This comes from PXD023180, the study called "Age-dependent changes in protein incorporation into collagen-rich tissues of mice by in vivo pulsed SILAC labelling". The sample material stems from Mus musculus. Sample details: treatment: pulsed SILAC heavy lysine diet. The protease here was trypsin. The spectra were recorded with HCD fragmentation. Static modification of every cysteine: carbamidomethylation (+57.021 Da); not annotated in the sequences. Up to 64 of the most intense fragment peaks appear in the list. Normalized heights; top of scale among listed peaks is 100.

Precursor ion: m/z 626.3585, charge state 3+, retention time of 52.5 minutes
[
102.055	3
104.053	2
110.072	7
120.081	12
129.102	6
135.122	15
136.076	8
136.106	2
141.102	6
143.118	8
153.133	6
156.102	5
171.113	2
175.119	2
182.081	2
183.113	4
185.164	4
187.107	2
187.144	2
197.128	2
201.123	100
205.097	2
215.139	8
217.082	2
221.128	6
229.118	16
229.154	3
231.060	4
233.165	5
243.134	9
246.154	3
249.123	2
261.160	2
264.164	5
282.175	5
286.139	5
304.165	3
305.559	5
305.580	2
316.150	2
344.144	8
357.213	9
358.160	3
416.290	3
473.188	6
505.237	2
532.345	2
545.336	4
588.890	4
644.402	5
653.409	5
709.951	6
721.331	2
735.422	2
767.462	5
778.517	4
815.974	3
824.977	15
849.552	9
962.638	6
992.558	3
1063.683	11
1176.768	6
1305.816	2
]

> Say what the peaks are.
* 102.055 = immonium E
* 135.122 = y1-H2O+
* 136.106 = y1-NH3+
* 153.133 = y1+
* 187.144 = int LT-CO
* 197.128 = int LT-H2O
* 201.123 = a2+
* 215.139 = int LT
* 229.118 = b2+
* 231.060 = int DD
* 243.134 = int LE
* 264.164 = y2-H2O+
* 282.175 = y2+
* 316.150 = a3+
* 344.144 = b3+
* 358.160 = int DLE
* 416.290 = y3+
* 473.188 = int DDLE
* 532.345 = y9++
* 545.336 = y4+
* 588.890 = y10++
* 644.402 = y5+
* 653.409 = y11++
* 709.951 = y12++
* 767.462 = y13++
* 778.517 = y6+
* 815.974 = y14-H2O++
* 824.977 = y14++
* 849.552 = y7+
* 962.638 = y8+
* 1063.683 = y9+
* 1176.768 = y10+
* 1305.816 = y11+

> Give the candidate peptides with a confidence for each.
DIDDLELTLAK(+6.02)VEK(+6.02)EK(+6.02)
Confidence: 99%
Runners-up: none